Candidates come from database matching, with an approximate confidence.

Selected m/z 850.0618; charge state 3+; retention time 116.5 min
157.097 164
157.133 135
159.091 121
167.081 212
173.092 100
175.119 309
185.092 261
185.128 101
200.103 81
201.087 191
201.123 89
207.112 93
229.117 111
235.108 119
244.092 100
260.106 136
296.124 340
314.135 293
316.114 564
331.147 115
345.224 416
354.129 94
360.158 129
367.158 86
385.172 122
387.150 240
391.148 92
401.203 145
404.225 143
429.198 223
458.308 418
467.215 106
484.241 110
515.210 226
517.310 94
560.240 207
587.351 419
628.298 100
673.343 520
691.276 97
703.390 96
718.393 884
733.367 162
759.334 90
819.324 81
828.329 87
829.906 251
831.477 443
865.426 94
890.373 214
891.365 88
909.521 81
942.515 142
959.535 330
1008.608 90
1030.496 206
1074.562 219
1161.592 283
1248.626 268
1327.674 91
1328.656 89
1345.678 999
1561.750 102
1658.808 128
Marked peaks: 175.119 -> y1, 345.224 -> y3, 458.308 -> y4, 587.351 -> y5, 718.393 -> y6, 831.477 -> y7, 959.535 -> y8, 1074.562 -> y9, 1161.592 -> y10, 1248.626 -> y11, 1345.678 -> y12, 673.343 -> y12 2+, 1561.750 -> y14, 1658.808 -> y15, 829.906 -> y15 2+, 865.426 -> y16 2+, 201.087 -> b2, 316.114 -> b3, 429.198 -> b4, 560.240 -> b5, 691.276 -> b6, 890.373 -> b8, 942.515 -> y8-NH3, 1327.674 -> y12-H2O, 1328.656 -> y12-NH3, 173.092 -> a2, 401.203 -> a4, 157.097 -> internal-PS-CO, 167.081 -> internal-PS-H2O, 185.092 -> internal-PS, 200.103 -> internal-QA, 201.123 -> internal-DL-CO, 229.117 -> internal-DL, 244.092 -> internal-DQ, 260.106 -> internal-MQ, 296.124 -> internal-PSE-H2O, 314.135 -> internal-PSE, 360.158 -> internal-DLM, 385.172 -> internal-APSE, 387.150 -> internal-PSSD, 391.148 -> internal-MMQ, 515.210 -> internal-PSSDQ, 628.298 -> internal-PSSDQL
Best match: AEDLMMQAPSEPSSDQLMELGLR, 99%
Molecular formula: C105H174N28O39S3; Calculated monoisotopic mass: 2547.1655 Da; Error: -0.8 ppm; Bonds covered: 19 of 22; From protein: Aspartate--tRNA(Asp/Asn) ligase (aspS, Q5LUX6); Protein positions: 566-588; Protein's organism: Ruegeria pomeroyi; Residues whose order the peaks leave open: A1-E2, S10-E11, G21-L22
Likely also present: AILVRPDGSVLDSAEAGLQASHPHPGWSEQDPDDWLSAAR [z=5] - 185.128 -> b2, 404.225 -> y4, 517.310 -> y5, 703.390 -> y6, 909.521 -> b9, 1030.496 -> y9

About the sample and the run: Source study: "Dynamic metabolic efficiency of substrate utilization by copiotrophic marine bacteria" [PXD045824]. The study's record names Alteromonas macleodii and Ruegeria pomeroyi DSS-3. Two copiotrophic marine bacteria, Ruegeria pomeroyi DSS-3 and Alteromonas macleodii MIT1002, were grown in batch culture on glucose, acetate, or both at equal carbon equivalents. Growth, uptake, respiration and gene and protein expression were followed through the growth cycle to understand determinants of bacterial growth and carbon use efficiency. Proteomes of biological triplicates were measured by label-free LC-MS/MS. Proteolysis was carried out with trypsin. The instrument was Orbitrap Fusion.